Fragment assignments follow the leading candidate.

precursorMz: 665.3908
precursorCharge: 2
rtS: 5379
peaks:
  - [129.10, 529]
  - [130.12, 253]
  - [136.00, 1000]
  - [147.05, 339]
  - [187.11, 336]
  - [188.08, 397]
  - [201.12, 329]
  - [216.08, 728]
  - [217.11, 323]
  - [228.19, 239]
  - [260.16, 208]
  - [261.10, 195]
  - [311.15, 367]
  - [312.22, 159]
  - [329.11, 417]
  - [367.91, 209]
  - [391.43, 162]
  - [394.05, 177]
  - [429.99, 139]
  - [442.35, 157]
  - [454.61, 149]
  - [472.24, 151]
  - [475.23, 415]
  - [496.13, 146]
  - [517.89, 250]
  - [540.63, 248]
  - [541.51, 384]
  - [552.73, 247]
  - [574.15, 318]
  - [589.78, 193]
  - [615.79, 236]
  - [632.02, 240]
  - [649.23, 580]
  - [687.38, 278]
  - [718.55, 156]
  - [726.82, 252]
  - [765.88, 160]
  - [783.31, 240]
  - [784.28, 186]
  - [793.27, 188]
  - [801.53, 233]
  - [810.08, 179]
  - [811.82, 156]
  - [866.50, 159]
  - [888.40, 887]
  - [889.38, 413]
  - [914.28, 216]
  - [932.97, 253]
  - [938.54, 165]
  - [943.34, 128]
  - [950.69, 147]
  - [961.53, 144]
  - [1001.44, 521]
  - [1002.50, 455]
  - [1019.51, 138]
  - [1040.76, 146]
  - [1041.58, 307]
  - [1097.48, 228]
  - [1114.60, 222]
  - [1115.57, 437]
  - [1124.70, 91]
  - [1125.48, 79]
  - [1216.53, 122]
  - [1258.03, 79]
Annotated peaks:
- y1, 147.05
- y2, 260.16
- y4, 475.23
- y5, 574.15
- y6, 687.38
- y7, 801.53
- y8, 888.40
- y9, 1001.44
- y10, 1114.60
- b2, 216.08
- b3, 329.11
- b4, 442.35
- y1-18, 129.10
- b3-18, 311.15
- a2, 188.08
- y8 iso1, 889.38
Peptide call: NTLLSNLVSQLK
Confidence: near certain
Runners-up: none
Chemical formula: C58H104N16O19 | Monoisotopic mass: 1328.7664 Da | Mass error: +0.5 ppm | Intensity explained: 37% | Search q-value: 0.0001 | Taxon: Xenopus laevis | Order not fixed by the main ion series: N1-T2, S9-Q10

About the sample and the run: organism=Xenopus laevis. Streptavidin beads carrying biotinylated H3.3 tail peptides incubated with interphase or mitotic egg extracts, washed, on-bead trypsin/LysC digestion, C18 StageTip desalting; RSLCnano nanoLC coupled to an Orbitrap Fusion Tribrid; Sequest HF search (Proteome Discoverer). Conditions of this sample: material: egg extract; extract: biotinylated H3.3 N-terminal tail peptide pull-down, streptavidin beads. Protease: trypsin. MS2 fragmentation method: HCD. The fragment scans are low resolution (about ±0.5 m/z).